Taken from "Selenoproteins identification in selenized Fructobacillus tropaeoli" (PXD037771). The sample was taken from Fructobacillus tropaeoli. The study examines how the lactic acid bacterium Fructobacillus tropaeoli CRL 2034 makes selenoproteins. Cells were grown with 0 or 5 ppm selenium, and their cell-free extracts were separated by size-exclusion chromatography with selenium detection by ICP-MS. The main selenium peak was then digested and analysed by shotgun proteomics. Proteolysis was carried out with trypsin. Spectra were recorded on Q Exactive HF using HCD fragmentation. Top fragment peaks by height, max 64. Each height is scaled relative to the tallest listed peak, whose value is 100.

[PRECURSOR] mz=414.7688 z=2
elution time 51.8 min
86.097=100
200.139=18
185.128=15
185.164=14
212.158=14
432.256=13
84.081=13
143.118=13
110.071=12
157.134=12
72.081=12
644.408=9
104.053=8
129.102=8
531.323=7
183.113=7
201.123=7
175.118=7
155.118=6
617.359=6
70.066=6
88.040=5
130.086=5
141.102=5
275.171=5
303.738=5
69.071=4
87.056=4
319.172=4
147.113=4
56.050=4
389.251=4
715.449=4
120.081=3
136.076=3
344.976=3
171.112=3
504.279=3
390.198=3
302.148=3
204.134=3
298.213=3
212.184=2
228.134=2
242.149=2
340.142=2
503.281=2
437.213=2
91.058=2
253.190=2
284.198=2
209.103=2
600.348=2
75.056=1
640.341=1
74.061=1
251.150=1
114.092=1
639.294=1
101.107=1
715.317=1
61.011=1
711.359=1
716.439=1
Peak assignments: 175.118 is y1 +R; 319.172 is y3 +GS; 432.256 is y4 +L; 531.323 is y5 +V; 644.408 is y6 +L; 715.449 is y7 +A; 185.128 is b2 +IA; 298.213 is b3 +L; 302.148 is y3-NH3; 157.134 is a2; 143.118 is internal-LG-CO; 171.112 is internal-LG; 284.198 is internal-ALV; 72.081 is imm. V; 86.097 is imm. L/I
Proposed peptide: IALVLGSR
How sure: secure
Error: +0.2 ppm
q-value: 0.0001
Residues the ladder does not order: G6-S7
Another precursor seems to contribute: NIGIMAHIDAGK (3+, m/z 413.89): 147.113 is y1; 204.134 is y2; 228.134 is b2; 275.171 is y3; 390.198 is y4; 503.281 is y5; 640.341 is y6